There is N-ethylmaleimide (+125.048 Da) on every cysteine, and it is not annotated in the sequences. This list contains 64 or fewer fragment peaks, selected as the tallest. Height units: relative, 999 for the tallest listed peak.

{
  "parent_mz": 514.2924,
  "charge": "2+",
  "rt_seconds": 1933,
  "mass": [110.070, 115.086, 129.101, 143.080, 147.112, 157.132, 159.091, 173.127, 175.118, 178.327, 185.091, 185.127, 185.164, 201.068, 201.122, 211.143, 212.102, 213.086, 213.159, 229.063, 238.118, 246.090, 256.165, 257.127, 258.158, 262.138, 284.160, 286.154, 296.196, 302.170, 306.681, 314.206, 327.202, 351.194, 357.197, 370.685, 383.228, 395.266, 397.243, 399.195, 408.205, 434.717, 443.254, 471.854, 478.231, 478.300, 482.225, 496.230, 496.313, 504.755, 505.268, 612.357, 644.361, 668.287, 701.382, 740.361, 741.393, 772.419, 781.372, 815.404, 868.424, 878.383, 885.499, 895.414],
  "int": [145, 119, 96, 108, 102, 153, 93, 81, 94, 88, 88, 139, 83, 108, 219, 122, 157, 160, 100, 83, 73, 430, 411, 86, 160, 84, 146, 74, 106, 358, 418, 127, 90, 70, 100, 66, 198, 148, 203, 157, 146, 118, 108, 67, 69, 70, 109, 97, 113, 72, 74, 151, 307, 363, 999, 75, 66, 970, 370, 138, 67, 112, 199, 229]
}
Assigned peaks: y1 +K (147.112), y6 (644.361), y7 +G (701.382), y7^2+ (351.194), y8 +A (772.419), y9 +L (885.499), y9^2+ (443.254), b2 +AA (143.080), b3 +L (256.165), b4 +A (327.202), y1-H2O (129.101), a2 (115.086)
Rank 1: AALAGPAETVK
Assignment confidence: confident, 99%
Lower-ranked matches: none
Modified residues: none
Chemical formula: C45H78N12O15
Calculated monoisotopic mass: 1026.5710 Da
Error: -0.7 ppm
Cleavages seen: 5 of 10
From protein: Peroxisomal biogenesis factor 11 (FGENESH: predicted gene_6.467, A0A0K3CD66)
Taxon: Rhodotorula toruloides
Order taken from the database: P6-V10

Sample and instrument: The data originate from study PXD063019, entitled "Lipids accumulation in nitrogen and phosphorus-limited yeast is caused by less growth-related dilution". Species listed for the study: Yarrowia lipolytica and Rhodotorula toruloides. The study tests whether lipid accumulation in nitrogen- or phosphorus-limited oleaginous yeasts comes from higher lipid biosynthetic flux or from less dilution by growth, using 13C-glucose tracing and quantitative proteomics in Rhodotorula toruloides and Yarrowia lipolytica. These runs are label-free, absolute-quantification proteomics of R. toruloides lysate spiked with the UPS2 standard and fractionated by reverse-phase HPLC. Sample conditions: strain: IFO0880; material: cells; method: label-free data-dependent acquisition, Orbitrap Fusion Lumos. The digestion used trypsin. Fragmentation mode: HCD.